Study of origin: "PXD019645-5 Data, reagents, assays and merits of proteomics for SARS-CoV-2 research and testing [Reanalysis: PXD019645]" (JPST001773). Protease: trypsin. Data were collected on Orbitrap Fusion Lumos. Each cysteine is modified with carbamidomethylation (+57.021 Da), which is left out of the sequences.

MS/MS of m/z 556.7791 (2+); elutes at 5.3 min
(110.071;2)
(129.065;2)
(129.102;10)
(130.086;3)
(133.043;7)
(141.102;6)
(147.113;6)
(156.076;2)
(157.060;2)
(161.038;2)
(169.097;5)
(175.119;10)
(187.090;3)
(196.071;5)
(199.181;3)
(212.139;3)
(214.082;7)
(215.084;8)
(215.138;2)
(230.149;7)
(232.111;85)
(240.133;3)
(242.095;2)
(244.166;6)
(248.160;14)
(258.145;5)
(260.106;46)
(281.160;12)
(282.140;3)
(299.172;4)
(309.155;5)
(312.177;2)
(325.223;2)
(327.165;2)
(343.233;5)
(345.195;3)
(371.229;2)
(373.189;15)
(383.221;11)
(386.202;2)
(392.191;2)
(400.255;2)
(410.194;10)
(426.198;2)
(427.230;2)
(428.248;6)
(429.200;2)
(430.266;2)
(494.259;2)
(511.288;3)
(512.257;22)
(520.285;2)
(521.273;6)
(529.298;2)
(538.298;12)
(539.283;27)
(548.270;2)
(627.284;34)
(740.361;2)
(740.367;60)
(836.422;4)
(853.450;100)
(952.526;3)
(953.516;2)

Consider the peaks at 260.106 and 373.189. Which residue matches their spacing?
The match is leucine or isoleucine (L/I): gap 113.083, residue mass 113.084.

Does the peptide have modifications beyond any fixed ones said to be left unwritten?
No, there is none to report.

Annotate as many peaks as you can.
175.12 [y1+ +R] | 312.18 [y2+ +H] | 512.26 [y4+ +EA] | 627.28 [y5+ +D] | 740.37 [y6+ +I] | 853.45 [y7+ +I] | 427.23 [y7++] | 952.53 [y8+ +V] | 260.11 [b2+ +CV] | 373.19 [b3+ +I] | 836.42 [y7-NH3+] | 242.10 [b2-H2O+] | 133.04 [a1+] | 232.11 [a2+] | 345.20 [a3+] | 548.27 [p-NH3++] | 429.20 [internal IDEA] | 110.07 [immonium H]

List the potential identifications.
CVIIDEAHR
Confidence: very strong, 99%
Also possible: none close

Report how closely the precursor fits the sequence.
The mass error is -0.7 ppm, as the calculated m/z is 556.7795.

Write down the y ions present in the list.
y1, y2, y4, y5, y6, y7 and y8.

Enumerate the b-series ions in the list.
b2 and b3.

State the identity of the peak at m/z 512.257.
Peak at m/z 512.257, assigned y4+: the last 4 residues (EAHR), charge 1+.